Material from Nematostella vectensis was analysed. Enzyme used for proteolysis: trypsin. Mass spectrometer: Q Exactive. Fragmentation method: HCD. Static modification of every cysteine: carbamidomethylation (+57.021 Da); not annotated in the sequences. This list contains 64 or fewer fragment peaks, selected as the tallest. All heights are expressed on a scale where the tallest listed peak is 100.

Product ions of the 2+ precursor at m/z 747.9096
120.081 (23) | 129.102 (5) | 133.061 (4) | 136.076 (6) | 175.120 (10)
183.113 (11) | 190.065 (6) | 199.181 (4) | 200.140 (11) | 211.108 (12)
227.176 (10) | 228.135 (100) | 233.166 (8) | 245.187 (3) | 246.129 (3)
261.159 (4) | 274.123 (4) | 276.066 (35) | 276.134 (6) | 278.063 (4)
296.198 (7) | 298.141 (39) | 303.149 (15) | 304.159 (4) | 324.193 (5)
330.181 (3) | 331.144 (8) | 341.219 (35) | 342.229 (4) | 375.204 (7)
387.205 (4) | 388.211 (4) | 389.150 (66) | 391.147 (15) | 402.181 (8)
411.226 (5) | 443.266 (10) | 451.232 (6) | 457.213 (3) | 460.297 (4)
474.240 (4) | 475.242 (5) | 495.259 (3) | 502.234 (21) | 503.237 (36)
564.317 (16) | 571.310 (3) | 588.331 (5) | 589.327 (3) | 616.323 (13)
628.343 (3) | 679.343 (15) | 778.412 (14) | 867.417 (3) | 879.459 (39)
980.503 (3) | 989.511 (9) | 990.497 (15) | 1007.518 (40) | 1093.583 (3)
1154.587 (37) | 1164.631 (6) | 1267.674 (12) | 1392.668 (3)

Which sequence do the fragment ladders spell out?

With m/z 747.9096 and charge 2+, the precursor has a neutral mass of 1493.805 Da.

y series, read from the C-terminus, beginning at water plus a proton (19.018):
y1 175.120: +156.102 = R
y2 304.159: +129.039 = E
y3 451.232: +147.073 = F
y4 564.317: +113.085 = L/I
y5 679.343: +115.026 = D
y6 778.412: +99.069 = V
y7 879.459: +101.047 = T
y8 1007.518: +128.059 = Q
y9 1154.587: +147.069 = F
y10 1267.674: +113.087 = L/I
Last y ion to MH+: 227.14 = a mass that would fit A + R, or L/I + N, or Q + V

We read the b series from the N-terminus, starting from a proton (1.007):
b2 228.135: +227.128 = a mass that would fit A + R, or L/I + N, or Q + V
b3 341.219: +113.084 = L/I

What the steps support is <227.128>LFQTVDLFER; they leave the rest open. Each L may be isoleucine.

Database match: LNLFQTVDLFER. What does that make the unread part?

Gap 227.128 -> LN (227.127)
Its calculated mass is 1493.788 Da, and the precursor gives 1493.805.

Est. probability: 99%
What each peak is: immonium F 120.08 | y1 175.12 | a2 200.14 | b2-NH3 211.11 | b2 228.14 | internal-LF-CO 233.17 | internal-LF 261.16 | internal-FQ 276.13 | y2 304.16 | b3-NH3 324.19 | b3 341.22 | internal-NLF 375.20 | y3 451.23 | y8-H2O²⁺ 495.26 | y4 564.32 | y5 679.34 | y6 778.41 | y7 879.46 | y8-H2O 989.51 | y8-NH3 990.50 | y8 1007.52 | y9 1154.59 | y10 1267.67